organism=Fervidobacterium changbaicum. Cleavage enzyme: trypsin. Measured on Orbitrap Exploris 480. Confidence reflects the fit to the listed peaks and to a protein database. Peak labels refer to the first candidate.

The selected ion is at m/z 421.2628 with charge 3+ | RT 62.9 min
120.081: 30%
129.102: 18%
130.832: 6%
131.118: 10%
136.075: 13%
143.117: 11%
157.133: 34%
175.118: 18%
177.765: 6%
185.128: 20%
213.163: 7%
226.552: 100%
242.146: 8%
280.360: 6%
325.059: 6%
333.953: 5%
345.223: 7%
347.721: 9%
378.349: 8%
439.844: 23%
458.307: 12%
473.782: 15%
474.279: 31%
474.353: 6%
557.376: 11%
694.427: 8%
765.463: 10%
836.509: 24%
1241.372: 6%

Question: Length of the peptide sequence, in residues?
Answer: 12 residues in total.

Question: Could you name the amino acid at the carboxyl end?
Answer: R = arginine.

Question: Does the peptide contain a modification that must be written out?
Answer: No, none to report.

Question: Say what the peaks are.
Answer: 175.118 = y1 | 345.223 = y3 | 458.307 = y4 | 557.376 = y5 | 694.427 = y6 | 347.721 = y6^2+ | 765.463 = y7 | 836.509 = y8 | 185.128 = b2 | 157.133 = a2

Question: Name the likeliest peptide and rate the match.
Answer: ALIQAAHVLGIR
Match probability: 99%